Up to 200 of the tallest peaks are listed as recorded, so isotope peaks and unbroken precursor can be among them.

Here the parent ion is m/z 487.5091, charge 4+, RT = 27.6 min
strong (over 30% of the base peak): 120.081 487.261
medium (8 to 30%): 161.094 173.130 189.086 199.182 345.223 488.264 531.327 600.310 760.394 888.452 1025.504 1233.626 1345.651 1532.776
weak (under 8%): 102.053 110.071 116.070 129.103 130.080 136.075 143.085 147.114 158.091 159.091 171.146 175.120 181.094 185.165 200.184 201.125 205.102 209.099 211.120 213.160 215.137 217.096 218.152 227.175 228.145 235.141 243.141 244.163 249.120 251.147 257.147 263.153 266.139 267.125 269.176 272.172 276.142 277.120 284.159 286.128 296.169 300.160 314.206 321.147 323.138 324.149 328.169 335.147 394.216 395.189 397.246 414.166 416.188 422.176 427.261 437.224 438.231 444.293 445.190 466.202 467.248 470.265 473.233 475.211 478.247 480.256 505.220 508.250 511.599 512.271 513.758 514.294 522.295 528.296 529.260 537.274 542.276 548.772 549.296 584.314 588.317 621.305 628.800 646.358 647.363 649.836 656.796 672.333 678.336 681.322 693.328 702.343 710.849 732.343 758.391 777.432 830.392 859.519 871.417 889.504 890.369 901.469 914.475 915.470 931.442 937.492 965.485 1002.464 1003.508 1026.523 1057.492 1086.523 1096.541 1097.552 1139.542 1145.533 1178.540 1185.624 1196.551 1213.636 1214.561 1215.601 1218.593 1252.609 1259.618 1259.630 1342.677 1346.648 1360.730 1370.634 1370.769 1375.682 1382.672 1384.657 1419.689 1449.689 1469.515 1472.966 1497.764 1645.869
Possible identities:
#1 TSLILWHAHQNDSVAVR (high)
Elemental formula: C86H135N27O25
Protein: non-specific serine/threonine protein kinase (E5676_scaffold1932G00140, A0A5A7SX55)
Observed mass: 1946.007 Da
Order not shown by the fragments: T1-S2, A15-V16
Matched peaks: 110.071 [immonium H] | 158.091 [y1-NH3] | 159.091 [immonium W] | 161.094 [a2] | 175.120 [y1] | 189.086 [b2] | 284.159 [b3-H2O] | 314.206 [int SLI] | 345.223 [y3] | 397.246 [b4-H2O] | 427.261 [y4-NH3] | 444.293 [y4] | 511.599 [y13+++] | 514.294 [y5-NH3] | 531.327 [y5] | 548.772 [y10++] | 549.296 [y14+++] | 646.358 [y6] | 647.363 [y6 M+1] | 758.391 [y13-NH3++] | 760.394 [y7] | 871.417 [y8-NH3] | 888.452 [y8] | 914.475 [y16-H2O++] | 1025.504 [y9] | 1096.541 [y10] | 1097.552 [y10 M+1] | 1215.601 [y11-H2O] | 1233.626 [y11] | 1419.689 [y12] | 1532.776 [y13] | 1645.869 [y14]

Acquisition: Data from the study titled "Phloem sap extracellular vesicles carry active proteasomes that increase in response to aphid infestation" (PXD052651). Origin (species): Cucumis melo var. momordica. Cleavage enzyme: trypsin. Mass spectrometer: TripleTOF 5600.